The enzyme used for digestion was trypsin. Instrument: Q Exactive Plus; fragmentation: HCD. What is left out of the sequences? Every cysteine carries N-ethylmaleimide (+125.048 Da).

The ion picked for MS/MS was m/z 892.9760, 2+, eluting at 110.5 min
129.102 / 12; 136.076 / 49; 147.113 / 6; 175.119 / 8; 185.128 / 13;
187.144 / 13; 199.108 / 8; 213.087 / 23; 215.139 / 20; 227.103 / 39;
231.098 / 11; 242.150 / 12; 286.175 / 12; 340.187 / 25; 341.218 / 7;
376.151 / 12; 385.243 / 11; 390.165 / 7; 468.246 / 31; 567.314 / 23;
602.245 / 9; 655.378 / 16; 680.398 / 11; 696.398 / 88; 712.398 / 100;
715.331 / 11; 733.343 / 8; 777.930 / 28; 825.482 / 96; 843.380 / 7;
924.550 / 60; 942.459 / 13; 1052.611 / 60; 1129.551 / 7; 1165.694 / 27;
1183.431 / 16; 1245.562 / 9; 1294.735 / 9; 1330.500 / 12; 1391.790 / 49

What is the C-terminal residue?
Residue: arginine (R).

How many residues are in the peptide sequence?
Length: 16 residues.

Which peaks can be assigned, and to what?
{"y1 +R(+10.01)": 185.128, "y2 +T": 286.175, "y3 +V": 385.243, "y6 +GNV": 655.378, "y7 +G": 712.398, "y8 +I": 825.482, "y9 +V": 924.550, "y10 +Q": 1052.611, "y11 +L": 1165.694, "y12 +E": 1294.735, "y13 +P": 1391.790, "y13++": 696.398, "y14++ +Y": 777.930, "b2 +ET": 231.098, "b6": 733.343, "b2-H2O": 213.087, "b3-H2O": 376.151, "b5-H2O": 602.245, "b6-H2O": 715.331, "b8-H2O": 942.459, "int. PE-CO": 199.108, "int. PE": 227.103, "int. LQ": 242.150, "int. PEL": 340.187, "int. LQV": 341.218, "int. YPE": 390.165, "int. PELQ": 468.246, "int. PELQV": 567.314, "int. PELQVI": 680.398, "imm Y": 136.076}

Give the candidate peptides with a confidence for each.
ETYPELQVIGGNVVTR(+10.01), 99%